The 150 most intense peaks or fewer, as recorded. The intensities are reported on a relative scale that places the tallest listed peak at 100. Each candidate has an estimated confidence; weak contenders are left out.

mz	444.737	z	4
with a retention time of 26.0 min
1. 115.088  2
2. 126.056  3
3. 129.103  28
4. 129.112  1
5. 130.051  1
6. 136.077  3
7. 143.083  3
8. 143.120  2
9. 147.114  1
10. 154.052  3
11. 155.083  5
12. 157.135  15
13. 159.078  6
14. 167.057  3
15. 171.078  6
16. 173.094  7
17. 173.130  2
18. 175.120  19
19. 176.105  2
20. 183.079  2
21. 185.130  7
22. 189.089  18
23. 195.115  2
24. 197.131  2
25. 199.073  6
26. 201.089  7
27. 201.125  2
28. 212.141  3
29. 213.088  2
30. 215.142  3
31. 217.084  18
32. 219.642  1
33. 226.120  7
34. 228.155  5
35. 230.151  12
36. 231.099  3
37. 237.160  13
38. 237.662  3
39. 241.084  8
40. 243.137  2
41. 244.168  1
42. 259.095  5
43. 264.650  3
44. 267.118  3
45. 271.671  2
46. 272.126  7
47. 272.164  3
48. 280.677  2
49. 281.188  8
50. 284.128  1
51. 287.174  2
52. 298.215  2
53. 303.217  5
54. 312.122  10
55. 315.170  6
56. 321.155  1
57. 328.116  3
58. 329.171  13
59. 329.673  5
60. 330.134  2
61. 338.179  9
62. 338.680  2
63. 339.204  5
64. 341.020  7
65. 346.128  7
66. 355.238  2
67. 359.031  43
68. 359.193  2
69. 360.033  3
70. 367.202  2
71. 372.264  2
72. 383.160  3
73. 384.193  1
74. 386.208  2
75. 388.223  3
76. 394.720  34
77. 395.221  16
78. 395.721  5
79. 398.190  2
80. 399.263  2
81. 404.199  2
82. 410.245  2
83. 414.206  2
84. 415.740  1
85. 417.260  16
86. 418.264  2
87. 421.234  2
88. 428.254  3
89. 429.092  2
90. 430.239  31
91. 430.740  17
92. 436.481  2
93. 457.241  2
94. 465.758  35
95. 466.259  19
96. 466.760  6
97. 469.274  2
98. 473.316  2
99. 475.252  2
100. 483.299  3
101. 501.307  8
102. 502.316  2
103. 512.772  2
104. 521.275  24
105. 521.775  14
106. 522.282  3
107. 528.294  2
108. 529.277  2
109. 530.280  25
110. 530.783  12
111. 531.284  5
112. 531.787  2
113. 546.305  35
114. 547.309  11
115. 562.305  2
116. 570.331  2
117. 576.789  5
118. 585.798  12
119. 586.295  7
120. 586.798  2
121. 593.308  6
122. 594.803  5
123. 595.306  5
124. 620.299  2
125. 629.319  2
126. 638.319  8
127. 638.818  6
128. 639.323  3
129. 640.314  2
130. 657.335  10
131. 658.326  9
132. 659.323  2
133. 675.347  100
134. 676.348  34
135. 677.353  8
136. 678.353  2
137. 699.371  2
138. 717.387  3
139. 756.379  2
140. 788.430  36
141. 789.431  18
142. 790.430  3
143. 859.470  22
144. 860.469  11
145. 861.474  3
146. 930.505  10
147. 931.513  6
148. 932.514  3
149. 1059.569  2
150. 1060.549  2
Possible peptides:
1. TKTGISEEAAIEENKR: confident
PTMs: none | Calculated monoisotopic mass: 1774.9061 Da | Share of listed intensity explained: 79% | Organism: Homo sapiens | Stretches of unproven order: T1-K2, T3-G4
Fragment ions: 675.347 (y5+) | 788.430 (y6+) | 546.305 (y4+) | 465.758 (y8++) | 676.348 (y5+ iso1) | 394.720 (y6++) | 430.239 (y7++) | 530.280 (y9++) | 521.275 (y9-H2O++) | 859.470 (y7+) | 175.120 (y1+) | 466.259 (y8++ iso1) | 189.089 (internal-SE-CO) | 789.431 (y6+ iso1) | 217.084 (internal-SE) | 430.740 (y7++ iso1) | 395.221 (y6++ iso1) | 417.260 (y3+) | 157.135 (internal-AI-CO) | 521.775 (y9-H2O++ iso1) | 329.171 (y5-H2O++) | 230.151 (b2+) | 585.798 (y10-H2O++) | 530.783 (y9++ iso1) | 547.309 (y4+ iso1) | 860.469 (y7+ iso1) | 930.505 (y8+) | 312.122 (internal-EEA-H2O) | 657.335 (y5-H2O+) | 658.326 (y5-NH3+) | 338.179 (y5++) | 638.319 (y11++) | 677.353 (y5+ iso2) | 501.307 (b5+) | 241.084 (internal-EE-H2O) | 173.094 (internal-EA-CO) | 586.295 (y10-H2O++ iso1) | 201.089 (internal-EA) | 185.130 (internal-AI) | 346.128 (internal-SEE) | 272.126 (internal-EAA) | 159.078 (internal-TG) | 199.073 (internal-SE-H2O) | 638.818 (y11++ iso1) | 931.513 (y8+ iso1) | 466.760 (y8++ iso2) | 594.803 (y10++) | 595.306 (y10++ iso1) | 531.284 (y9++ iso2) | 259.095 (internal-EE) | 329.673 (y5-H2O++ iso1) | 395.721 (y6++ iso2) | 303.217 (y2+) | 264.650 (y4-H2O++) | 483.299 (b5-H2O+) | 328.116 (internal-SEE-H2O) | 388.223 (b4+) | 522.282 (y9-H2O++ iso2) | 639.323 (y11++ iso2) | 790.430 (y6+ iso2) | 212.141 (b2-H2O+) | 861.474 (y7+ iso2) | 215.142 (internal-IE-CO) | 143.083 (internal-AA) | 932.514 (y8+ iso2) | 231.099 (internal-EE-CO) | 272.164 (internal-TGI) | 717.387 (b7+) | 201.125 (internal-IS) | 529.277 (y4-NH3+) | 173.130 (internal-IS-CO) | 629.319 (y11-H2O++) | 243.137 (internal-IE) | 359.193 (b7++) | 330.134 (internal-EEA) | 586.798 (y10-H2O++ iso2) | 570.331 (b6-H2O+) | 421.234 (y7-H2O++) | 287.174 (internal-KTG) | 531.787 (y9++ iso3) | 699.371 (b7-H2O+) | 528.294 (y4-H2O+) | 183.079 (internal-EA-H2O) | 678.353 (y5+ iso3) | 457.241 (y8-NH3++) | 386.208 (y6-NH3++) | 115.088 (internal-AA-CO) | 418.264 (y3+ iso1) | 338.680 (y5++ iso1)

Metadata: The sample was taken from Homo sapiens. Digestion protease: trypsin. Fragmentation method: HCD.